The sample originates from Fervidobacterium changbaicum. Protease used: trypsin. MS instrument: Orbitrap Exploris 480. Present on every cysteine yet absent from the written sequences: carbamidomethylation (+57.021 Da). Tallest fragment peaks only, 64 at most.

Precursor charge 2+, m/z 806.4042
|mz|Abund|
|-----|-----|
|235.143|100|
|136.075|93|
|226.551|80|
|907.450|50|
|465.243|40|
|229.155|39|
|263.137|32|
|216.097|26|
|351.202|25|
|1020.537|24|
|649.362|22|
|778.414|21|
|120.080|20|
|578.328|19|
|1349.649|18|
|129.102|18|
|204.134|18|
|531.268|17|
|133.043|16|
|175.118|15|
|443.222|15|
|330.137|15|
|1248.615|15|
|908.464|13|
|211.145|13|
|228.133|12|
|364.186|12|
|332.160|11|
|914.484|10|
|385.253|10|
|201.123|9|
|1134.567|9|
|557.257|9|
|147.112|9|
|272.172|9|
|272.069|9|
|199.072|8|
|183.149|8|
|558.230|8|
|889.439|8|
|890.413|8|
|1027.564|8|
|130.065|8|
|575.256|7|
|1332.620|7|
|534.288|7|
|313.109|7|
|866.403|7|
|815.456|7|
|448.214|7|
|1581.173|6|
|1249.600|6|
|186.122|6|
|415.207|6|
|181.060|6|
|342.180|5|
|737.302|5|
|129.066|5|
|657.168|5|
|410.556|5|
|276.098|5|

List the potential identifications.
YVTNNLEEAINFGK 0.99

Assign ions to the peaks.
y1: 147.11
y2: 204.13
y3: 351.20
y4: 465.24
y5: 578.33
y6: 649.36
y7: 778.41
y8: 907.45
y9: 1020.54
y10: 1134.57
y11: 1248.62
y12: 1349.65
b2: 263.14
b3: 364.19
y1-18: 129.10
y2-18: 186.12
y4-17: 448.21
y8-18: 889.44
y8-17: 890.41
y12-17: 1332.62
a2: 235.14
internal VT: 201.12
internal TN: 216.10
internal NL: 228.13
internal TNN: 330.14
internal TNNL: 443.22
imm(F): 120.08
imm(Y): 136.08

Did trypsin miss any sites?
No site was missed.